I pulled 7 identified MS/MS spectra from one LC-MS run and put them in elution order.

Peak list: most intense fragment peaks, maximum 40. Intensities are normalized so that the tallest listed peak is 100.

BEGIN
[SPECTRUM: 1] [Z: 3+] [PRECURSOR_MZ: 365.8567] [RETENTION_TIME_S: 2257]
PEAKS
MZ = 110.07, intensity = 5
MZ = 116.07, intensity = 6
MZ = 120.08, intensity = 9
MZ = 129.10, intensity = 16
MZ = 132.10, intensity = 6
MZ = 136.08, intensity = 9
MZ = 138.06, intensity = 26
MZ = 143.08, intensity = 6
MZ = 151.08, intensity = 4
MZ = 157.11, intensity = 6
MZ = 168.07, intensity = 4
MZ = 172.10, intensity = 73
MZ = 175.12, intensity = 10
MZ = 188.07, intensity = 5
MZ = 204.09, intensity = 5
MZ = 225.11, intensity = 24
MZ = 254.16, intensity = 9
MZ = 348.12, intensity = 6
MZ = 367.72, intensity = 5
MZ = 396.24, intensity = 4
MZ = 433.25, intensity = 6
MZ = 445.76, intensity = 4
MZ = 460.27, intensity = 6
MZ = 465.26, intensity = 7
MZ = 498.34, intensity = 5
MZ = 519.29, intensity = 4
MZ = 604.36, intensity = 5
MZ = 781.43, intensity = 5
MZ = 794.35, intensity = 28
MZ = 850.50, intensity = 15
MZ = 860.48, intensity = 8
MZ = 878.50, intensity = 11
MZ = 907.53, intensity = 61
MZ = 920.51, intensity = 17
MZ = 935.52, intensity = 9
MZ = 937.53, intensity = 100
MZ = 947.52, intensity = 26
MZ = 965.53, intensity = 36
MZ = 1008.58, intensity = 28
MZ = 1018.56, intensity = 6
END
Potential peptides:
  RQEHQDLGL (good, 90%)
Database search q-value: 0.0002; Protein: Baculoviral IAP repeat-containing protein 1 (NAIP, Q13075); Taxon: Homo sapiens
Annotation:
- y1+ +L, 132.10
- b6+, 794.35
- immonium H, 110.07

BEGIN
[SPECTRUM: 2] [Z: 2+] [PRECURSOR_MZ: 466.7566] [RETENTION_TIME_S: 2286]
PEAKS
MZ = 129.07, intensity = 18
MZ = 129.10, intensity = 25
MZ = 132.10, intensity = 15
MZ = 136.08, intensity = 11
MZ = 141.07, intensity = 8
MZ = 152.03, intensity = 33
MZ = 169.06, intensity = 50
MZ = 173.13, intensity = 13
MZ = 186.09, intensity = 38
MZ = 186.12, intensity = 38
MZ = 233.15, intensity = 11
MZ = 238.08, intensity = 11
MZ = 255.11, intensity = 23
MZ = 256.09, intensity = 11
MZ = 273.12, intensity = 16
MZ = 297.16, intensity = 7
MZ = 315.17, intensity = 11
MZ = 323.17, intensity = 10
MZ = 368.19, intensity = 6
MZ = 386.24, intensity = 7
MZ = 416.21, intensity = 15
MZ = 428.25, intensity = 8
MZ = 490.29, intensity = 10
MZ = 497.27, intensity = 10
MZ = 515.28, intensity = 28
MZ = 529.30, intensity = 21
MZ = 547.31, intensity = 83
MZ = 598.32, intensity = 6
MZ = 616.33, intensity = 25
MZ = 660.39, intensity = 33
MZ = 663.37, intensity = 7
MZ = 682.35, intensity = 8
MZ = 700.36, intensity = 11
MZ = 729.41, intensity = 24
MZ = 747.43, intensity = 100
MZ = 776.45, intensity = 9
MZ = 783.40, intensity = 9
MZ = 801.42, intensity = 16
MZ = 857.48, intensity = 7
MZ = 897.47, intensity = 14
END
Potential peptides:
  GQSIGKETI (firm, 99%)
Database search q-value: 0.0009; Protein: Gamma-aminobutyric acid receptor subunit alpha-2 (GABRA2, P47869); Taxon: Homo sapiens
Annotation:
- y1+ +I, 132.10
- y2+ +T, 233.15
- y4+ +KE, 490.29
- y5+ +G, 547.31
- y6+ +I, 660.39
- y7+ +S, 747.43
- b2+ +GQ, 186.09
- b3+ +S, 273.12
- b7+, 700.36
- b8+ +T, 801.42
- y5-H2O+, 529.30
- y7-H2O+, 729.41
- y8-H2O+, 857.48
- b2-NH3+, 169.06
- b3-H2O+, 255.11
- b3-NH3+, 256.09
- b4-H2O+, 368.19
- b7-H2O+, 682.35
- b8-H2O+, 783.40
- int(GK), 186.12
- int(GKE-H2O), 297.16
- int(GKE), 315.17
- int(SIGK), 386.24
- int(GKET), 416.21
- int(IGKE), 428.25

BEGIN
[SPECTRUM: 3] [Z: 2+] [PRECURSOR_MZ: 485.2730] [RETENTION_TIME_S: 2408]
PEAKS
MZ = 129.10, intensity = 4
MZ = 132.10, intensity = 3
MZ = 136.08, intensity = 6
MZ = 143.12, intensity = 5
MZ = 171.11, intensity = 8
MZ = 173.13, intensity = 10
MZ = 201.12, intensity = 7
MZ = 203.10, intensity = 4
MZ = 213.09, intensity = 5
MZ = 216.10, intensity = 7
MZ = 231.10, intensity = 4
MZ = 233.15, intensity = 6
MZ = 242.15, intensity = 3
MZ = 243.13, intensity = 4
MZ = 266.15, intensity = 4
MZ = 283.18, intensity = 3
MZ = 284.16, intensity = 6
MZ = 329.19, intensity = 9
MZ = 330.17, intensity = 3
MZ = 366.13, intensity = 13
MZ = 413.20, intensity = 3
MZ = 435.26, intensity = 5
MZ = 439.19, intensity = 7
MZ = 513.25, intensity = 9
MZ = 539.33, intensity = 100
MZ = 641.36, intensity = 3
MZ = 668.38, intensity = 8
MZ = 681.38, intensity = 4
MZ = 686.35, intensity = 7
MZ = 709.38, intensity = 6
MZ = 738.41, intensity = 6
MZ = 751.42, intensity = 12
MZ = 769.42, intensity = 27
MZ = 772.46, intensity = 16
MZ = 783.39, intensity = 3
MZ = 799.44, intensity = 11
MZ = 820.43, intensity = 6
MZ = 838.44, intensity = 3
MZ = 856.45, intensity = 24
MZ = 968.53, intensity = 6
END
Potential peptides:
  ISTEPLPGR (firm, 99%)
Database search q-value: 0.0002; Protein: La-related protein 7 (LARP7, Q4G0J3); Taxon: Homo sapiens
Annotation:
- y3+ +PGR, 329.19
- y5+ +PL, 539.33
- y6+ +E, 668.38
- y7+ +T, 769.42
- y8+ +S, 856.45
- b2+ +IS, 201.12
- b6+, 641.36
- b7+ +P, 738.41
- y7-H2O+, 751.42
- y8-H2O+, 838.44
- b3-H2O+, 284.16
- b4-H2O+, 413.20
- a2+, 173.13
- int(TE-CO), 203.10
- int(TE-H2O), 213.09
- int(TE), 231.10

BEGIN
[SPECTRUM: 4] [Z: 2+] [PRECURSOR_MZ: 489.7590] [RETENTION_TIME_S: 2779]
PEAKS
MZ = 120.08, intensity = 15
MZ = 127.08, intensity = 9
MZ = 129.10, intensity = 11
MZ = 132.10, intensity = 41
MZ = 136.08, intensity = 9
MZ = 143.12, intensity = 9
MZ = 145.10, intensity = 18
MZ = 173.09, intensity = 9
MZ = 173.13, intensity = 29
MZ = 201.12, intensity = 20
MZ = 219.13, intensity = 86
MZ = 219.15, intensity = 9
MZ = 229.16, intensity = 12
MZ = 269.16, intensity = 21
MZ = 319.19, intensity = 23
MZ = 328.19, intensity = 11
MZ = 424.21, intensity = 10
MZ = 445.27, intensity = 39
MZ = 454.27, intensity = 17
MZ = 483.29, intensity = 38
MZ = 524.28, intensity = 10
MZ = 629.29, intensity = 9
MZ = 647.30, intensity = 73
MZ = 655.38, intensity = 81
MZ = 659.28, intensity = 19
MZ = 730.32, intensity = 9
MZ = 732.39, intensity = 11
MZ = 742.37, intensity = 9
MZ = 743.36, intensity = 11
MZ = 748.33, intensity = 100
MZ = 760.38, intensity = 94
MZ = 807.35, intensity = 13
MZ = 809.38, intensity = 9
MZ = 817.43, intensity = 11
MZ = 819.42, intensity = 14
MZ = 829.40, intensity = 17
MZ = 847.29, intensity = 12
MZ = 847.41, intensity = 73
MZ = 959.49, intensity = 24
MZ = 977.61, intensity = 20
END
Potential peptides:
  KQSSSEISL (good, 90%)
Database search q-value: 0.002; Protein: Protein PRRC2A (PRRC2A, P48634); Taxon: Homo sapiens
Annotation:
- y1+ +L, 132.10
- y2+ +S, 219.13
- b6+, 647.30
- b7+ +I, 760.38
- b8+ +S, 847.41
- b8++, 424.21
- y2-H2O+, 201.12
- b6-H2O+, 629.29
- b7-H2O+, 742.37
- b7-NH3+, 743.36
- b8-H2O+, 829.40
- a7+, 732.39
- a8+, 819.42

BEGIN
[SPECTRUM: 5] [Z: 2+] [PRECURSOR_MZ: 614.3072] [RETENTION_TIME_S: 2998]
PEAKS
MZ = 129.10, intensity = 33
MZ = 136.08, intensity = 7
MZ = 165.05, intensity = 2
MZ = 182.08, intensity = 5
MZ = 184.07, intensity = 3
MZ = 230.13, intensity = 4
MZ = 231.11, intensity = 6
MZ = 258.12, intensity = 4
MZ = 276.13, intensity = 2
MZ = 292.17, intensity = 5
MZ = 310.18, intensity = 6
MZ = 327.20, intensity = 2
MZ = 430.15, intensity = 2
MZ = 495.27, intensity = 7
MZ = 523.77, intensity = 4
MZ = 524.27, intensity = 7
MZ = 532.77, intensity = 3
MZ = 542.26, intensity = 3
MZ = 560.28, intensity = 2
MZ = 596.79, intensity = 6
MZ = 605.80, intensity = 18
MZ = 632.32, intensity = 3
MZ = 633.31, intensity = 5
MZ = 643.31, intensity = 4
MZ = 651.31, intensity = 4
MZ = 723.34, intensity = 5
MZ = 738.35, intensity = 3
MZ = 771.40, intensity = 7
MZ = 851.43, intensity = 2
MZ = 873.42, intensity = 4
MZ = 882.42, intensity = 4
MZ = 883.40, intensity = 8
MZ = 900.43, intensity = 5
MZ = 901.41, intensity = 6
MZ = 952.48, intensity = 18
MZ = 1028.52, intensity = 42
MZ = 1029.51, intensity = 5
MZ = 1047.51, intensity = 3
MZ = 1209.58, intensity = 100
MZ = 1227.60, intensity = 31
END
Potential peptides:
  QFTKYSYKY (firm, 99%)
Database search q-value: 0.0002; Protein: Stabilin-1 (STAB1, Q9NY15); Taxon: Homo sapiens
Annotation:
- y1+ +Y, 182.08
- y2+ +K, 310.18
- y4+ +SY, 560.28
- y5+ +Y, 723.34
- y6+ +K, 851.43
- y7+ +T, 952.48
- b2+ +QF, 276.13
- b8++, 523.77
- y2-H2O+, 292.17
- y4-H2O+, 542.26
- b2-H2O+, 258.12
- b5-NH3+, 651.31
- b6-NH3+, 738.35
- b7-H2O+, 900.43
- b7-NH3+, 901.41
- b8-H2O+, 1028.52
- b8-NH3+, 1029.51
- prec-NH3++, 605.80
- prec+, 1227.60
- immonium Y, 136.08

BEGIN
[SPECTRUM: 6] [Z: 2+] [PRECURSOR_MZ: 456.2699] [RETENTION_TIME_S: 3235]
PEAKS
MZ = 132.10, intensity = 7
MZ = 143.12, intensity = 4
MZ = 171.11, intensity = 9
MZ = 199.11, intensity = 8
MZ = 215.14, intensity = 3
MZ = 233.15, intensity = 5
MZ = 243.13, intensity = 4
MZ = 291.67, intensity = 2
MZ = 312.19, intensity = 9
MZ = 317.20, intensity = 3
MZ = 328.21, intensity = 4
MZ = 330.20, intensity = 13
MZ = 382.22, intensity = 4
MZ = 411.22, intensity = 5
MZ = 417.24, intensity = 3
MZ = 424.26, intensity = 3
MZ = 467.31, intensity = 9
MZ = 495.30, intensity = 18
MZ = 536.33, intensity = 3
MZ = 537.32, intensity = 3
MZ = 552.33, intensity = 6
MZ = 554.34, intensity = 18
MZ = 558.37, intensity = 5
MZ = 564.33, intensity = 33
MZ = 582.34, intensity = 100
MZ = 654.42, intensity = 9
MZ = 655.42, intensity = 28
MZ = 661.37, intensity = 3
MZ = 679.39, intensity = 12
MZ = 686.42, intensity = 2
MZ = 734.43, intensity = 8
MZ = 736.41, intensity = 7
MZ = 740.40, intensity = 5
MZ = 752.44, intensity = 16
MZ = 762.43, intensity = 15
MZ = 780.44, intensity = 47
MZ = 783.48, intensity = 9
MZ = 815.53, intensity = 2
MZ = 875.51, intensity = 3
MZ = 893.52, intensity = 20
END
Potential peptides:
  RPAGLSPTL (firm, 99%)
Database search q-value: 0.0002; Protein: Transcription cofactor vestigial-like protein 4 (VGLL4, Q14135); Taxon: Homo sapiens
Annotation:
- y1+ +L, 132.10
- y2+ +T, 233.15
- y3+ +P, 330.20
- y4+ +S, 417.24
- b4+, 382.22
- b5+ +L, 495.30
- b6+ +S, 582.34
- b6++, 291.67
- b7+ +P, 679.39
- b8+ +T, 780.44
- y2-H2O+, 215.14
- y3-H2O+, 312.19
- b6-H2O+, 564.33
- b7-H2O+, 661.37
- b8-H2O+, 762.43
- a5+, 467.31
- a6+, 554.34
- a8+, 752.44
- int(GL-CO), 143.12
- int(GL), 171.11
- int(PT), 199.11

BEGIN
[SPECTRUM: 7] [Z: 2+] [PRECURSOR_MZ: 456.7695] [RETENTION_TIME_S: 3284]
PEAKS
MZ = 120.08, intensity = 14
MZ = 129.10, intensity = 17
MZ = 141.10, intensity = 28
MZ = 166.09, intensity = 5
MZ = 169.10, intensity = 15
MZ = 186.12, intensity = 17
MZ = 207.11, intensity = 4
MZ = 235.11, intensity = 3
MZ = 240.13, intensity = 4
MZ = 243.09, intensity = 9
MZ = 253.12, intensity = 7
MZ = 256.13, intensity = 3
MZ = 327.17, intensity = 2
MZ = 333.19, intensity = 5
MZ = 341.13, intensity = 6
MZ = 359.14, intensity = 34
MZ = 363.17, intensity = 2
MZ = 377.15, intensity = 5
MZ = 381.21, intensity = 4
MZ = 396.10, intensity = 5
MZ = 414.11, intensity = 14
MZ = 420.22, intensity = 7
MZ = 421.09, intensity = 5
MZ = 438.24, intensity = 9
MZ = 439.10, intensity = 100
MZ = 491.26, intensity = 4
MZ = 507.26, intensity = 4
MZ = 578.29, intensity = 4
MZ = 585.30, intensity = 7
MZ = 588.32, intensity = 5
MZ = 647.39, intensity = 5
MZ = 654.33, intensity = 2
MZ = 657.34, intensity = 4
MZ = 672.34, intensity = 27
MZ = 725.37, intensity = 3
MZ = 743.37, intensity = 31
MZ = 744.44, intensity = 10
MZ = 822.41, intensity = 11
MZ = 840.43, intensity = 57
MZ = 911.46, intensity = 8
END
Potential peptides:
  APPPPIHAI (good, 90%)
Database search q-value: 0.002; Protein: Solute carrier family 23 member 2 (SLC23A2, Q9UGH3); Taxon: Homo sapiens
Annotation:
- y6+, 647.39
- y7+ +P, 744.44
- b2+ +AP, 169.10
- a2+, 141.10
Looks chimeric with: APASFGKSF (2+), giving y1+ 166.09, b3+ 240.13, y2+ 253.12, b4+ 327.17, y3+ 381.21, y4+ 438.24, y5+ 585.30, y6+ 672.34, y7+ 743.37, y8+ 840.43

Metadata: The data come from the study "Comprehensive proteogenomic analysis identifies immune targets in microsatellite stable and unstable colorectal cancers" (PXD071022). The specimen is from Homo sapiens. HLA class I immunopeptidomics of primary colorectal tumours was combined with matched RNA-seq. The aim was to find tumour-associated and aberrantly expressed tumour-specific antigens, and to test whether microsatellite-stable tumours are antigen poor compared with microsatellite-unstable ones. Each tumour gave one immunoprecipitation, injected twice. The sample: material: primary tumor tissue (colon); clinical group: gastrointestinal stromal tumor; extract: HLA class I peptides (W6/32 immunoprecipitation). Was there a digestion step? No, the peptides were measured without protease treatment. Acquisition instrument: Orbitrap Ascend.